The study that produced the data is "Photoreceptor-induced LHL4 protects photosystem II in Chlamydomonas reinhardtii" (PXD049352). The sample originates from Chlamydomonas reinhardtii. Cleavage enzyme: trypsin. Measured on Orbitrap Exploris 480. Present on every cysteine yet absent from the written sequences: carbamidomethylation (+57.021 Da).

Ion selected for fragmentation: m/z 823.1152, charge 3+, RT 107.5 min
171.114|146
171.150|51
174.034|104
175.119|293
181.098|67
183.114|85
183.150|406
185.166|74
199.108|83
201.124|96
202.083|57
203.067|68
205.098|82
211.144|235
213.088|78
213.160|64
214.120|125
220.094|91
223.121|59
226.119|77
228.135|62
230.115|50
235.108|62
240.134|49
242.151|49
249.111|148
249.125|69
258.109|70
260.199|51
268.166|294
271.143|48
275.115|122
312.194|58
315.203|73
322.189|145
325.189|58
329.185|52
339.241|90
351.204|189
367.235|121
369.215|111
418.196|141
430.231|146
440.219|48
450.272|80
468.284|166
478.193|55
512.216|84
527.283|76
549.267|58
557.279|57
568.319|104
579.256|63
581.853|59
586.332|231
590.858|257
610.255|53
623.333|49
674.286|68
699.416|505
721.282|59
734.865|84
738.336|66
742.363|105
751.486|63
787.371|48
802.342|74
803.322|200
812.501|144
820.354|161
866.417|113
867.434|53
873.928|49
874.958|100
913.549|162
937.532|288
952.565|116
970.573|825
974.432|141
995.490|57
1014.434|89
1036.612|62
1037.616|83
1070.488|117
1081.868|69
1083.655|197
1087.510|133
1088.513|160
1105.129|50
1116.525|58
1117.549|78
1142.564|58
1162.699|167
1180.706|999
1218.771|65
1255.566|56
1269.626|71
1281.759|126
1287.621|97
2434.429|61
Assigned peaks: 220.09 y2+, 430.23 y4+, 586.33 y5+, 699.42 y6+, 812.50 y7+, 913.55 y8+, 970.57 y9+, 1083.66 y10+, 1180.71 y11+, 590.86 y11++, 1281.76 y12+, 214.12 b2+, 820.35 b7+, 974.43 b9+, 1087.51 b10+, 1287.62 b12+, 202.08 y2-H2O+, 203.07 y2-NH3+, 568.32 y5-H2O+, 952.57 y9-H2O+, 1162.70 y11-H2O+, 581.85 y11-H2O++, 674.29 b6-NH3+, 802.34 b7-H2O+, 803.32 b7-NH3+, 1070.49 b10-NH3+, 1269.63 b12-H2O+, 171.11 GL internal, 181.10 TP-H2O internal, 183.11 VT-H2O internal, 183.15 PL-CO internal, 185.17 LV-CO internal, 199.11 TP internal, 201.12 VT internal, 211.14 PL internal, 213.16 LV internal, 228.14 LN internal, 230.12 QE-CO internal, 258.11 QE internal, 268.17 PGL internal, 312.19 TPL internal, 325.19 PLN internal, 367.24 PGLV internal, 369.22 TPLG internal, 468.28 PGLVT internal, 478.19 SDFQ internal, 1088.51 b10+ isotope
Candidate: VNSDFQEPGLVTPLGTLLRPLNS
Assignment confidence: near certain
Modifications: none
Formula: C110H179N29O35
Explained intensity: 64%
Species: Chlamydomonas reinhardtii
Residues whose order the peaks leave open: V1-N2, S3-E7, P8-G9, P20-L21, N22-S23